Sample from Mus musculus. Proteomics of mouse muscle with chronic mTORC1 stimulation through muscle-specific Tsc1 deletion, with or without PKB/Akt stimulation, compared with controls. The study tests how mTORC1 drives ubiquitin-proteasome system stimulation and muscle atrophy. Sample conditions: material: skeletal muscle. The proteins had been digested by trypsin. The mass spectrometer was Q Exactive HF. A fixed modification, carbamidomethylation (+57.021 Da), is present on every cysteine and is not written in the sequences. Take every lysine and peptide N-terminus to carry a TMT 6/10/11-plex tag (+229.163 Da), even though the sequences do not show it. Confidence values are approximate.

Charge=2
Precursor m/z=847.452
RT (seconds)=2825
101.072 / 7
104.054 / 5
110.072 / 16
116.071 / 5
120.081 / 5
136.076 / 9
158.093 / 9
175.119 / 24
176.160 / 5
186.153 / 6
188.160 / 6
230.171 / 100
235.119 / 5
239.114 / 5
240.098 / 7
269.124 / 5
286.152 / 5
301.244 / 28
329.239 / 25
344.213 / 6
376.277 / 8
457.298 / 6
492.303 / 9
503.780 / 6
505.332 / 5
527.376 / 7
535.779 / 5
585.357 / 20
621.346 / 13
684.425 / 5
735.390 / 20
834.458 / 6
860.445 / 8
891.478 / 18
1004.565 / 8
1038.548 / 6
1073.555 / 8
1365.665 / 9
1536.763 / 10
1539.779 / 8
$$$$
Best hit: VYENVGLMQQQR
Probability: 0.99
Other contenders: none found
Intensity explained: 67%
Bond coverage: 8 of 11
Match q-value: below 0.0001
Protein's organism: Mus musculus
Annotation: Q immonium at 101.072, M immonium at 104.054, Y immonium at 136.076, y1-NH3 at 158.093, y1 at 175.119, cleaved tag at 230.171, y2-NH3 at 286.152, a1 at 301.244, b1 at 329.239, b2 at 492.303, b3 at 621.346, b4 at 735.390, b5 at 834.458, y7 at 860.445, b6 at 891.478, b7 at 1004.565, y9 at 1073.555, y11 at 1365.665